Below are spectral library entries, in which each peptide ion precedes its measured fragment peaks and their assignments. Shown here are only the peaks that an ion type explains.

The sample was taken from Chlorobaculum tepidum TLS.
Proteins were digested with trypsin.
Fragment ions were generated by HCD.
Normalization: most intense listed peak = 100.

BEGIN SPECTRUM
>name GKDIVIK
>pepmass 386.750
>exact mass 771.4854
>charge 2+
MZ	height	Annotation
185.164	26	int IV-CO
186.123	46	b_2
199.108	10	b_4-NH3++
201.123	52	int DI-CO
213.160	21	int IV
229.118	100	int DI
242.186	15	y_2-H2O
244.129	8	int KD
260.197	70	y_2
283.140	21	b_3-H2O
301.151	45	b_3
328.187	93	int DIV
359.266	24	y_3
396.227	10	b_4-H2O
414.235	27	b_4
472.349	14	y_4
485.308	10	a_5
495.293	7	b_5-H2O
513.303	22	b_5
587.377	60	y_5
END SPECTRUM
Reliability: highly likely

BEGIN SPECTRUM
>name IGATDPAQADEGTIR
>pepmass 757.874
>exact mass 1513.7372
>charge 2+
MZ	height	Annotation
199.072	3	int TD-H2O
212.103	5	int GAT-H2O
217.082	4	int TD
230.114	4	int GAT
242.150	8	b_3
270.109	5	int ATD-H2O
271.177	2	y_2-NH3
284.124	2	int DPA
288.120	3	int ATD
288.203	2	y_2
297.156	8	int PAQ
325.188	4	b_4-H2O
343.198	2	b_4
345.141	7	int GATD
368.194	2	int PAQA
440.215	4	b_5-H2O
446.273	13	y_4
458.225	4	b_5
483.220	4	int PAQAD
520.754	2	y_10-NH3++
529.268	8	y_10++
557.305	2	y_5-H2O
575.316	26	y_5
690.343	11	y_6
761.379	22	y_7
871.426	3	y_8-H2O
872.412	8	y_8-NH3
889.438	17	y_8
960.475	17	y_9
1039.516	4	y_10-H2O
1040.503	5	y_10-NH3
1057.528	100	y_10
1172.555	11	y_11
1273.602	5	y_12
1401.662	4	y_14
END SPECTRUM
Reliability: almost certain